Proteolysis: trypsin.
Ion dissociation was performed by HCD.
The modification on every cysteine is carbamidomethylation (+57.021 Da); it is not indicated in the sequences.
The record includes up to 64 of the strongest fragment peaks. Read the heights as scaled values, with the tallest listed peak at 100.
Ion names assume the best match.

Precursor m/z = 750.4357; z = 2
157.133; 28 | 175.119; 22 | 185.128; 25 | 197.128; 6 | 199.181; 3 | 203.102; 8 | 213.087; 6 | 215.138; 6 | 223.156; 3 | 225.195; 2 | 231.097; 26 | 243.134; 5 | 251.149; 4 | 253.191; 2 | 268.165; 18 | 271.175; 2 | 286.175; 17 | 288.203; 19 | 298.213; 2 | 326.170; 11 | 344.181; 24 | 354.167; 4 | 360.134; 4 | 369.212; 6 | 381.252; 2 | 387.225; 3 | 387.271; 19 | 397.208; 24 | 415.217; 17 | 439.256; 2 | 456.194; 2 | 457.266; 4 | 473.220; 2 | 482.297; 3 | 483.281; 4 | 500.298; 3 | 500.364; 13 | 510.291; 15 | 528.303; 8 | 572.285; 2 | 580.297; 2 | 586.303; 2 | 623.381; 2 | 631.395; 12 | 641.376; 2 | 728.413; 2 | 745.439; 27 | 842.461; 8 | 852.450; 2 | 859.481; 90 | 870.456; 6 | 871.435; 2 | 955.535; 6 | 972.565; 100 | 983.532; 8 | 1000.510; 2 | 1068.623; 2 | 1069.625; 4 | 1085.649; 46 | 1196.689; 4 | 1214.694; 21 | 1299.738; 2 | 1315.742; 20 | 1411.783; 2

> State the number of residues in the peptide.
Residues: 13.

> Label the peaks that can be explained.
175.119: y1 +R; 288.203: y2 +I; 387.271: y3 +V; 631.395: y5 +ML; 745.439: y6 +N; 859.481: y7 +N; 972.565: y8 +L; 1085.649: y9 +L; 1214.694: y10 +E; 1315.742: y11 +T; 185.128: b2 +AL; 286.175: b3 +T; 415.217: b4 +E; 528.303: b5 +L; 1000.510: b9; 271.175: y2-NH3; 728.413: y6-NH3; 842.461: y7-NH3; 955.535: y8-NH3; 1068.623: y9-NH3; 1196.689: y10-H2O; 268.165: b3-H2O; 397.208: b4-H2O; 510.291: b5-H2O; 623.381: b6-H2O; 852.450: b8-NH3; 157.133: a2; 387.225: a4; 197.128: internal-LT-H2O; 203.102: internal-TE-CO; 213.087: internal-TE-H2O; 215.138: internal-LT; 231.097: internal-TE; 243.134: internal-EL; 326.170: internal-LTE-H2O; 344.181: internal-LTE; 360.134: internal-NNM; 457.266: internal-LTEL; 473.220: internal-LNNM

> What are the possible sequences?
1) ALTELLNNMLVIR (secure, 99%)

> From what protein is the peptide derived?
Uncharacterized protein (Bd1160, Q6MNS7, Bdellovibrio bacteriovorus), residues 132 to 144.

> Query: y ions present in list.
y1, y2, y3, y5, y6, y7, y8, y9, y10 and y11.